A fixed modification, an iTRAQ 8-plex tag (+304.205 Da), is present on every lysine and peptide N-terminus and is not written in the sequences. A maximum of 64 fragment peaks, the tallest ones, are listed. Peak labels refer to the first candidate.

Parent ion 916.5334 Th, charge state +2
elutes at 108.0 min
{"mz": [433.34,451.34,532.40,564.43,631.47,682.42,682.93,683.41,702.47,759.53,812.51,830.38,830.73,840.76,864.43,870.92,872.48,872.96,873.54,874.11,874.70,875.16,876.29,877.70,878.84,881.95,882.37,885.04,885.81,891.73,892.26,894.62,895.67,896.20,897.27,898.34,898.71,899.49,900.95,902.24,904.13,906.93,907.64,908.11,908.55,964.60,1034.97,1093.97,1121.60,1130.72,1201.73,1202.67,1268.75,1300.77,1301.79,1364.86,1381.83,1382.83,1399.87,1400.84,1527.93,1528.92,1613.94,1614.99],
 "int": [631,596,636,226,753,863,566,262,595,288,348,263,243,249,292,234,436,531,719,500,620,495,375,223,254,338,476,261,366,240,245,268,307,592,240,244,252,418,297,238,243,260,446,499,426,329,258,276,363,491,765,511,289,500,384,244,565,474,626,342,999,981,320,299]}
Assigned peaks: y(1) +K (451.34) | y(2) +I (564.43) | y(7) (1130.72) | y(8) +A (1201.73) | y(9) +V (1300.77) | y(10) +V (1399.87) | b(1) +Q (433.34) | b(2) +V (532.40) | b(3) +V (631.47) | b(4) +A (702.47) | b(5) +G (759.53) | b(8) +TNF (1121.60) | b(9) +F (1268.75) | b(10) +I (1381.83) | b(10)-NH3 (1364.86) | precursor-H2O++ (907.64) | y(8) M+1 (1202.67) | y(9) M+1 (1301.79) | b(10) M+1 (1382.83) | y(10) M+1 (1400.84)
ID: QVVAGTNFFIK - 99%
PTMs: only the fixed ones
Chemical formula: C72[13C]14H138N20[15N]2O21
Monoisotopic mass: 1831.0817 Da
Precursor error: -16.1 ppm
Protein's organism: Rattus norvegicus
Precursor neutral mass: 1831.052 Da

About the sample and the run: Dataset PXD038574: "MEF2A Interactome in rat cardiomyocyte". The biological material was derived from Rattus norvegicus. Sample details: strain: Sprague Dawley; material: primary neonatal cardiomyocytes; treatment: anti-Flag immunoprecipitation; medium: DMEM/F12 with 10% fetal bovine serum; mixed conditions: 3 Flag-MEF2A transfected and 3 non-transfected control IPs. Proteolysis: trypsin. The measurements used Orbitrap Fusion as the mass spectrometer and CID for fragmentation. Expect fragment mass errors of up to 0.5 m/z.